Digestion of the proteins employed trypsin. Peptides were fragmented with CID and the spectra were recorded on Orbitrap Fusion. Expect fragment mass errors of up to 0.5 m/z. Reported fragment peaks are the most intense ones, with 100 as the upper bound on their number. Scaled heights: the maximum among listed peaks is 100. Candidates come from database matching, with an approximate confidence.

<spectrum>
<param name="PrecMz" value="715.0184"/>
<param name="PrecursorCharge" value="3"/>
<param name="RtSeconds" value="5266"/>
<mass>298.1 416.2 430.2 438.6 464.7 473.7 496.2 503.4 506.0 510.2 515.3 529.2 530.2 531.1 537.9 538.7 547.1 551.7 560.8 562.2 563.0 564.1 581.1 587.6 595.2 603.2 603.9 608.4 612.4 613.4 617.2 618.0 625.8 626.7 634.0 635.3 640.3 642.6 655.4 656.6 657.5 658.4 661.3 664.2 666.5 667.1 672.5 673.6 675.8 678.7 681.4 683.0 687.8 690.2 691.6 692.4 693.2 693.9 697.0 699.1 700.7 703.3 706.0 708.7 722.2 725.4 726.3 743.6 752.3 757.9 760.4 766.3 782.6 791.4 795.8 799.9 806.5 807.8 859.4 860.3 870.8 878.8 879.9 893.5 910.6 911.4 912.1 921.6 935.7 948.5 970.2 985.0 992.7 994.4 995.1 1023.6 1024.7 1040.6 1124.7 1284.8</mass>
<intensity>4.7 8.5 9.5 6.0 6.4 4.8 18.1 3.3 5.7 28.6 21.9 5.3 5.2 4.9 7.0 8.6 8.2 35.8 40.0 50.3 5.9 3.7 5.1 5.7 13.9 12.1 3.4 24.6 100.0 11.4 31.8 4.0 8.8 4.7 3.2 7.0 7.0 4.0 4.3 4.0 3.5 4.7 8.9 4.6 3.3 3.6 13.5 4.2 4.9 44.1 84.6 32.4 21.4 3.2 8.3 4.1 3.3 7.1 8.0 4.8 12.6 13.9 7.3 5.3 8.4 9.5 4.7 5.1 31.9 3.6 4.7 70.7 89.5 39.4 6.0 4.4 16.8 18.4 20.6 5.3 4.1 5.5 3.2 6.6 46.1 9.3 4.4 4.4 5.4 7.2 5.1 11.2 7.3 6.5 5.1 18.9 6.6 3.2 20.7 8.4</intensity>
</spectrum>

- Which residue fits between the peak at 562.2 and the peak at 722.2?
  gap=160.0; residue=cysteine (C) with carbamidomethylation; residue mass=160.0

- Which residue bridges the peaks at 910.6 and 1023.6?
  The spacing of 113.0 matches leucine or isoleucine (L/I), whose residue mass is 113.1.

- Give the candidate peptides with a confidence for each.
  [TMT6plex]-C[Carbamidomethyl]GDC[Carbamidomethyl]HC[Carbamidomethyl]TLQGIPQLVR
Conf.: secure
Other contenders: nothing close

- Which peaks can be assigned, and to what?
  515.3 is y4, 612.4 is y5 +P, 725.4 is y6 +I, 782.6 is y7 +G, 910.6 is y8 +Q, 1023.6 is y9 +L, 1124.7 is y10 +T, 1284.8 is y11 +C[Carbamidomethyl], 791.4 is y13^2+ +C[Carbamidomethyl]H, 562.2 is b3 +[TMT6plex]-C[Carbamidomethyl]GD, 722.2 is b4 +C[Carbamidomethyl], 859.4 is b5 +H, 510.2 is b6^2+ +C[Carbamidomethyl], 560.8 is b7^2+ +T, 617.2 is b8^2+ +L, 681.4 is b9^2+ +Q, 766.3 is b11^2+ +GI, 985.0 is b15^2+, 608.4 is b8-H2O^2+, 672.5 is b9-H2O^2+, 700.7 is b10-H2O^2+, 613.4 is y5 13C, 726.3 is y6 13C, 860.3 is b5 13C, 911.4 is y8 13C, 1024.7 is y9 13C

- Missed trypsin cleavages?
  Missed cleavages: none.

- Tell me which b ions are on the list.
  b3, b4, b5, b6, b7, b8, b9, b11 and b15.

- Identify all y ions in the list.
  y4, y5, y6, y7, y8, y9, y10, y11 and y13.

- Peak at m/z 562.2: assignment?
  The ion b3 accounts for m/z 562.2: the first 3 residues (CGD), charge 1+.